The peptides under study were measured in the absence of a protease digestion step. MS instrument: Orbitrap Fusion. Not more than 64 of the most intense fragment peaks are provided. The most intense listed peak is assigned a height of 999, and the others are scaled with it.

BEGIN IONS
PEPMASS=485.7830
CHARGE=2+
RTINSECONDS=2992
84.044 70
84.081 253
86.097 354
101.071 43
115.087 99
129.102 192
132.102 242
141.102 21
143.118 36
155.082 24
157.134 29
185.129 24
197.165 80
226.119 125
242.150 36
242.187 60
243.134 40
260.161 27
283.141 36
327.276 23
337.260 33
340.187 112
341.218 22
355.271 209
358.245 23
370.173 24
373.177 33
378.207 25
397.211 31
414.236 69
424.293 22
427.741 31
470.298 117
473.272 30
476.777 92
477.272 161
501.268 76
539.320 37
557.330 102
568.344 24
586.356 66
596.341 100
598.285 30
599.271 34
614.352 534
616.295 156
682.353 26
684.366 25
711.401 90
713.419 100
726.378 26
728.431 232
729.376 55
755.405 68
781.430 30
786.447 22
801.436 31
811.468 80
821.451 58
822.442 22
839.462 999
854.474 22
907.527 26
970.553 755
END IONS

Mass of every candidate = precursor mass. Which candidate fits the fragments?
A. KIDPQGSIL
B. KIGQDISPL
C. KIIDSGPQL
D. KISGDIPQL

C, i.e. KIIDSGPQL. The matched b and y ions number 6 for A, 4 for B, 13 for C and 9 for D.

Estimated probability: 0.99
Assignments: [(132.102, "y1 +L"), (260.161, "y2 +Q"), (414.236, "y4 +GP"), (501.268, "y5 +S"), (616.295, "y6 +D"), (729.376, "y7 +I"), (242.187, "b2 +KI"), (355.271, "b3 +I"), (470.298, "b4 +D"), (557.330, "b5 +S"), (614.352, "b6 +G"), (711.401, "b7 +P"), (839.462, "b8 +Q"), (242.150, "y2-H2O"), (243.134, "y2-NH3"), (340.187, "y3-NH3"), (397.211, "y4-NH3"), (598.285, "y6-H2O"), (599.271, "y6-NH3"), (337.260, "b3-H2O"), (539.320, "b5-H2O"), (596.341, "b6-H2O"), (821.451, "b8-H2O"), (822.442, "b8-NH3"), (327.276, "a3"), (586.356, "a6"), (811.468, "a8"), (476.777, "precursor-H2O++"), (477.272, "precursor-NH3++"), (970.553, "precursor"), (155.082, "GP internal"), (226.119, "PQ internal"), (283.141, "GPQ internal"), (370.173, "SGPQ internal"), (84.044, "immonium Q-NH3"), (84.081, "immonium K-NH3"), (86.097, "immonium L/I"), (101.071, "immonium Q")]